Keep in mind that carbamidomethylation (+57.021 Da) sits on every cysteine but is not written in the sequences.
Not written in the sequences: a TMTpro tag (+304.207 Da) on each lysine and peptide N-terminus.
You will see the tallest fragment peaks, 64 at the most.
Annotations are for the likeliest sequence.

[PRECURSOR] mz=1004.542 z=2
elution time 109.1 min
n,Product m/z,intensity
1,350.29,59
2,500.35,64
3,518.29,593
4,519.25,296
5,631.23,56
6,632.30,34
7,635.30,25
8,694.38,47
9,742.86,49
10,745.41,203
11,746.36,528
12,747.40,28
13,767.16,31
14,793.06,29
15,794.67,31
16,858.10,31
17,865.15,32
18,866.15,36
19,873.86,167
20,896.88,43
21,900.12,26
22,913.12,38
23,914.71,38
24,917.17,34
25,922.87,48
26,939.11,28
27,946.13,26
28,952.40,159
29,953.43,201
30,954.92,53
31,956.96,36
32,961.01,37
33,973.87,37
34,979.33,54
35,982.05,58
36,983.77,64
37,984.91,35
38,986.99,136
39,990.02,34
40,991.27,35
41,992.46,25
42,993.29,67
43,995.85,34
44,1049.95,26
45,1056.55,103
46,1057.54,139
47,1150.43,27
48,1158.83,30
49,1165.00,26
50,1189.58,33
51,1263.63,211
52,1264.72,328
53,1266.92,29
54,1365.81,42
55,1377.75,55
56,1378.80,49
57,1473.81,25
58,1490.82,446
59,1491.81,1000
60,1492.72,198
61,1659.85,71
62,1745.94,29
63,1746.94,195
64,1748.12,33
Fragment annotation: y3 +SPF = 350.29 | y5 +PA = 518.29 | y6 +I = 631.23 | y7 +N = 745.41 | y10 +PTI = 1056.55 | b6 = 952.40 | b9 +PTI = 1263.63 | b10 +N = 1377.75 | b11 +I = 1490.82 | b14 +PAS = 1745.94 | y5-18 = 500.35 | b4-18 = 746.36 | b11-17 = 1473.81 | b10 isotope = 1378.80
Possible identities:
1. SVLCSTPTINIPASPF, firm
Elemental formula: C84[13C]7H147N19[15N]2O27S
Share of listed intensity explained: 38%
Backbone bonds with an ion: 6 of 15
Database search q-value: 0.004
Protein: Lymphokine-activated killer T-cell-originated protein kinase (PBK, Q96KB5)
Termini: one end was not made by the enzyme

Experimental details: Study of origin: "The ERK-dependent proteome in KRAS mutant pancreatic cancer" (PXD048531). Sample origin: Homo sapiens. Urea lysis, reduction/alkylation, LysC/trypsin digestion, TMTpro 16-plex labelling, high-pH RP fractionation (24 proteome fractions; Fe-NTA then TiO2 phosphoenrichment), nanoLC C18 120 min on Orbitrap Fusion Lumos, SPS-MS3 for proteome, HCD MS2 for phosphoproteome. Sample conditions: material: cultured cells; health: pancreatic ductal adenocarcinoma (KRAS mutant); extract: total peptides (global proteome); multiplexed conditions: SCH772984 1 uM vs vehicle (DMSO), 1 h and 24 h; fraction: 16. Protease: trypsin. Instrument: Orbitrap Fusion Lumos; fragmentation: CID. Expect fragment mass errors of up to 0.5 m/z.